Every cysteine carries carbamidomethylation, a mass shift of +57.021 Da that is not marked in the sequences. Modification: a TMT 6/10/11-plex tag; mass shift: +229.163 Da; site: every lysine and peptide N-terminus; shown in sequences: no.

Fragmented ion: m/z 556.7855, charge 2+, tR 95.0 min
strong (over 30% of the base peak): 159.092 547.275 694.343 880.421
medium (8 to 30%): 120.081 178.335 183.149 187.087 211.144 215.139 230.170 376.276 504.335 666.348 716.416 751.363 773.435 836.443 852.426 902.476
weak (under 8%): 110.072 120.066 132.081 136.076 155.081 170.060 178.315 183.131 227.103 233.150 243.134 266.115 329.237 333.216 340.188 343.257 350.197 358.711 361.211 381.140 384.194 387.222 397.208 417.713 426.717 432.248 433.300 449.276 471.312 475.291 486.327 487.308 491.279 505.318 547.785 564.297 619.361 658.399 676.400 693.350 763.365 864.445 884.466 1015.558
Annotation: 120.07 -> y1, 120.08 -> immonium F, 159.09 -> immonium W, 215.14 -> y2-H2O, 230.17 -> tag ion, 233.15 -> y2, 333.22 -> a1, 361.21 -> b1, 432.25 -> b2, 547.28 -> b3, 547.79 -> parent-H2O^2, 666.35 -> a4, 694.34 -> b4, 852.43 -> a5, 880.42 -> b5
Proposed peptide: MADFWLT
Confidence: almost certain
Molecular formula: C50[13C]4H78N9[15N]O13S; Calculated monoisotopic mass: 1111.5575 Da; Error: -1.0 ppm; Share of listed intensity explained: 60%; Bonds covered: 6 of 6; Protein's organism: Homo sapiens; Precursor neutral mass: 1111.556 Da

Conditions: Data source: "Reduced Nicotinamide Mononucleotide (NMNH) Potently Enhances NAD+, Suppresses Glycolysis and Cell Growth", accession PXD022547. Material from Homo sapiens was analysed. Sample details: material: cultured cells. Digest: trypsin. Acquisition: HCD on Orbitrap Fusion Lumos.